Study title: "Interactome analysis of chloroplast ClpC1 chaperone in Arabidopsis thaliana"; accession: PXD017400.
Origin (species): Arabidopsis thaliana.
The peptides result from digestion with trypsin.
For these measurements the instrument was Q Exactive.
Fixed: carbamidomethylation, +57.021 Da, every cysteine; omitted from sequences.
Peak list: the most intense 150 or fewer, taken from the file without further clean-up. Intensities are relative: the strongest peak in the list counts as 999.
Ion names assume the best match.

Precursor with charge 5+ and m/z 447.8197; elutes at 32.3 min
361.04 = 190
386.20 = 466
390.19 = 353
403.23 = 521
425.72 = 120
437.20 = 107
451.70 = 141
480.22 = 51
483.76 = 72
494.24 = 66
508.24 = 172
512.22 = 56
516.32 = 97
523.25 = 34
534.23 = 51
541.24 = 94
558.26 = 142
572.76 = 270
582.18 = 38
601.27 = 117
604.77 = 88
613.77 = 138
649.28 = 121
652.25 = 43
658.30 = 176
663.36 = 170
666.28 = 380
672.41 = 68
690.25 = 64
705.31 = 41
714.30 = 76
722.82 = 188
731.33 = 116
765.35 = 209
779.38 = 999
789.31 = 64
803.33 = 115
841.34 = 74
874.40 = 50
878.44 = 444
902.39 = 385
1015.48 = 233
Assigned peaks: 403.23 = y4, 516.32 = y5, 803.33 = b7, 902.39 = b8, 451.70 = b8^2, 1015.48 = b9, 508.24 = b9^2, 572.76 = b10^2, 601.27 = b11^2, 658.30 = b12^2, 722.82 = b13^2, 386.20 = y4-NH3, 649.28 = b12-H2O^2, 714.30 = b13-NH3^2, 874.40 = a8, 480.22 = internal-HNID
Call: LGEHNIDVLEGNEQFINAAK, carrying an aluminium ion in place of three protons (+23.958 Da) at an undetermined site
Confidence: 40%
Alternative assignments: something unlisted, 60%